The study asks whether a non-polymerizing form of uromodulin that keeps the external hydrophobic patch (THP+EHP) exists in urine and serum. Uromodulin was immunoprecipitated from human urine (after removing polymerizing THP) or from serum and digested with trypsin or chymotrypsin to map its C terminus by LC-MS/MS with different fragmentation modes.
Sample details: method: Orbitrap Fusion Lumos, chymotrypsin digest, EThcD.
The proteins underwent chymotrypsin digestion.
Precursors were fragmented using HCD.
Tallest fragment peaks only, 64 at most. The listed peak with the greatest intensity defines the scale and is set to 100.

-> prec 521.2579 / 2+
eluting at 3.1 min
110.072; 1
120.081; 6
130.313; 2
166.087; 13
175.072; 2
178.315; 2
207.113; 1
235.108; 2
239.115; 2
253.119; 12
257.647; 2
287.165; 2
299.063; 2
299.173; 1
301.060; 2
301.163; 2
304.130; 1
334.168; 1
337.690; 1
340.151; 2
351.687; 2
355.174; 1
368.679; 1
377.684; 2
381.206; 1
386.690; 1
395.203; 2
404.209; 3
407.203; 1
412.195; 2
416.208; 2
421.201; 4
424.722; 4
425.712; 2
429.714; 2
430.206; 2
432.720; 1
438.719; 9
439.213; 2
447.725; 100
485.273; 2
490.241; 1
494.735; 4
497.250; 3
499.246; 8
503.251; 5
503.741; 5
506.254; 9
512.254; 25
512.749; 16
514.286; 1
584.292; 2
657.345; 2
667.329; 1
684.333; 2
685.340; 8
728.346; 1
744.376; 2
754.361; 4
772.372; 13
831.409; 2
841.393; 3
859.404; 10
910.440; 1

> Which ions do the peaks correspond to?
120.081 (imm F); 166.087 (y1); 175.072 (internal SS); 235.108 (y2-H2O); 253.119 (y2); 257.647 (b5^2+); 301.163 (b6^2+); 340.151 (y3); 351.687 (b7^2+); 386.690 (b8-NH3^2+); 395.203 (b8^2+); 429.714 (b9-H2O^2+); 430.206 (b9-NH3^2+); 438.719 (b9^2+); 512.254 (parent-H2O^2+); 512.749 (parent-NH3^2+); 514.286 (b5); 584.292 (b6-NH3); 684.333 (y6); 685.340 (b7-NH3); 772.372 (b8-NH3); 859.404 (b9-NH3); 910.440 (y8-NH3)

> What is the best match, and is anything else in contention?
GGSRRSTSSF (confidence 0.99)

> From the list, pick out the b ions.
b5, b6, b7, b8 and b9.

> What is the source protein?
Keratin, type II cytoskeletal 2 epidermal (KRT2, P35908), residues 31 to 40.